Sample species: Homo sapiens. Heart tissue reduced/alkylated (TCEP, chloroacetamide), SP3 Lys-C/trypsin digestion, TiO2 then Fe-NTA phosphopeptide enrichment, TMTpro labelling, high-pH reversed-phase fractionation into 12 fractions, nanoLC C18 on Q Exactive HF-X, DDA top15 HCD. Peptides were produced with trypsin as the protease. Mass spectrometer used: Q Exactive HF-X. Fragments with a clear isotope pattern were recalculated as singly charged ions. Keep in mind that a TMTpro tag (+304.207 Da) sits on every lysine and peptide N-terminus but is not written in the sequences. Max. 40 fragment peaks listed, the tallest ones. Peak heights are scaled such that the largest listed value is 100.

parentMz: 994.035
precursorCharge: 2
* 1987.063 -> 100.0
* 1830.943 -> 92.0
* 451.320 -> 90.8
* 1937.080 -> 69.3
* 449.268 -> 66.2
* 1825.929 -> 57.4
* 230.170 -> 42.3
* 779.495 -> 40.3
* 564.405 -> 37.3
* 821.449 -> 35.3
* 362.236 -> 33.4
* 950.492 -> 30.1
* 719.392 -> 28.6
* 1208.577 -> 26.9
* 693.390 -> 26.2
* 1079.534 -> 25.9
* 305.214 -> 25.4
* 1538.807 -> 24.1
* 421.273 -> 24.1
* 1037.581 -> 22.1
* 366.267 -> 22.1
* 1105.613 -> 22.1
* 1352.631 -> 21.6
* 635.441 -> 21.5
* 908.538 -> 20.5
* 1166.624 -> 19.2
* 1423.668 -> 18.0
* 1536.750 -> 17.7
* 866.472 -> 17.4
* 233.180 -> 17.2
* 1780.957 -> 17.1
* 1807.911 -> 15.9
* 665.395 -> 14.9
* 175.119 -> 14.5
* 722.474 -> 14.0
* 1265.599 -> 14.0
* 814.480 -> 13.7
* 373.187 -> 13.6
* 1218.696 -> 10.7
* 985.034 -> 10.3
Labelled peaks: parent 1987.063; y1 451.320; b2 449.268; y5 779.495; y2 564.405; b5 821.449; b1 362.236; b6 950.492; b8 1208.577; b4 693.390; b7 1079.534; intact tag 305.214; y11 1538.807; a2 421.273; y7 1037.581; b10 1352.631; y3 635.441; y6 908.538; y8 1166.624; b11 1423.668; b12 1536.750; a4 665.395; y4 722.474; b9 1265.599; PFQ internal 373.187; parent-H2O²⁺ 985.034
Possible peptides:
  GSPFQEEEGSALK 99%
Formula: C75[13C]14H141N17[15N]4O29
Explained intensity: 64%
Bonds covered: 11 of 12
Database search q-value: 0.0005
Neutral mass: 1986.055 Da
Order taken from the database: P3-F4